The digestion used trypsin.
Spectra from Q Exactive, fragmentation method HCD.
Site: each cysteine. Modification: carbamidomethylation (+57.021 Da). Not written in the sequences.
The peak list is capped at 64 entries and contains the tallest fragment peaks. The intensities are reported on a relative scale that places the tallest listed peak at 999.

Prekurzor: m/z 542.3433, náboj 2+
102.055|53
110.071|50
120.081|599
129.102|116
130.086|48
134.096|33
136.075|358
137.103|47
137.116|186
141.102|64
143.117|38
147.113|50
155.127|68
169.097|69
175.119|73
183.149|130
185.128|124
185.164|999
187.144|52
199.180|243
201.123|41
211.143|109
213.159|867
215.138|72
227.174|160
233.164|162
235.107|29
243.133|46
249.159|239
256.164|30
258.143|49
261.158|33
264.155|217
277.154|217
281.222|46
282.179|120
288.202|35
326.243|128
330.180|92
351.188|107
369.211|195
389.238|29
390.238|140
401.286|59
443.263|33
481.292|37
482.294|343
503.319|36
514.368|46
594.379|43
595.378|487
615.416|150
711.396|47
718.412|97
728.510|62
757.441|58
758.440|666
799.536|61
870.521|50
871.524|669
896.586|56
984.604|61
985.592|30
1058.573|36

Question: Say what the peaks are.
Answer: 136.075 immonium Y; 185.128 y1; 185.164 a2; 199.180 internal LL-CO; 201.123 internal LS; 213.159 b2; 227.174 internal LL; 249.159 internal LY-CO; 277.154 internal LY; 282.179 y2; 326.243 b3; 369.211 y3; 390.238 internal LLY; 482.294 y4; 503.319 internal LLYL; 595.378 y5; 758.440 y6; 871.524 y7; 984.604 y8

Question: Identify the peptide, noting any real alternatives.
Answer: VLLYLLSPR(+10.01) [0.99]

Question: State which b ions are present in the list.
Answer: b2 and b3.

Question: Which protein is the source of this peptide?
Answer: Pumilio homolog 3 (PUM3, Q15397), residues 441 to 449.

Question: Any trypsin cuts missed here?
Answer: The peptide contains none.

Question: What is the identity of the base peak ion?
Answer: It is a2 at m/z 185.164: the first 2 residues (VL), charge 1+, minus CO.